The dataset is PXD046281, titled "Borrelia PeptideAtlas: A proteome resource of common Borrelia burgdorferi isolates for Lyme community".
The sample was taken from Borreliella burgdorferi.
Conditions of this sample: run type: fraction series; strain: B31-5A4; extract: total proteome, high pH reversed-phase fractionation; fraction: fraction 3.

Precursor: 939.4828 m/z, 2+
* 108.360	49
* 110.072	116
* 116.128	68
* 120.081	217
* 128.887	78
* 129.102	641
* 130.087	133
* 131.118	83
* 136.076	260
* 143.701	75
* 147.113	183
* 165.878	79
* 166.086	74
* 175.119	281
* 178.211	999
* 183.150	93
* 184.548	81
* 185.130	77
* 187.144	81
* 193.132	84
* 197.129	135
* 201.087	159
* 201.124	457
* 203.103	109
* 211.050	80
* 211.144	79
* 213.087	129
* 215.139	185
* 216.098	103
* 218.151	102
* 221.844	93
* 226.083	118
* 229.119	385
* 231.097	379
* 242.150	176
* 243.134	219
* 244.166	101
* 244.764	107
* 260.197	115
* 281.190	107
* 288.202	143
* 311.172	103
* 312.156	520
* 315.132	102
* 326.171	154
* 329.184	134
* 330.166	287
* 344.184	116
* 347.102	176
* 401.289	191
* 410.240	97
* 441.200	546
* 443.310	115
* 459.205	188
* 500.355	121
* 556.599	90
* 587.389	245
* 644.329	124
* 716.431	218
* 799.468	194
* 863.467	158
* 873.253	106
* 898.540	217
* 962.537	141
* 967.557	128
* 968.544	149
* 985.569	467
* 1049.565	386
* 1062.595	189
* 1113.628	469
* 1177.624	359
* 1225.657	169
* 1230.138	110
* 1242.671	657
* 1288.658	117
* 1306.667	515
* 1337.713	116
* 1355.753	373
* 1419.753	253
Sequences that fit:
#1 DLTEIEQSVM[+15.9949]ESVIIR [firm]
Modifications: oxidation on M10 | Elemental formula: C79H136N20O30S | Explained intensity: 51% | Bond coverage: 14 of 15 | Observed mass: 1876.951 Da | Residues whose order the peaks leave open: D1-L2
Matched peaks:
  175.12 y1
  201.12 a2
  229.12 b2
  288.20 y2
  312.16 b3-H2O
  326.17 internal LTE-H2O
  330.17 b3
  344.18 internal LTE
  401.29 y3
  441.20 b4-H2O
  459.21 b4
  500.36 y4
  587.39 y5
  716.43 y6
  799.47 y7-CH4SO
  863.47 y7
  898.54 y8-CH4SO
  962.54 y8
  985.57 y9-CH4SO
  1049.57 y9
  1113.63 y10-CH4SO
  1177.62 y10
  1242.67 y11-CH4SO
  1288.66 y11-H2O
  1306.67 y11
  1355.75 y12-CH4SO
  1419.75 y12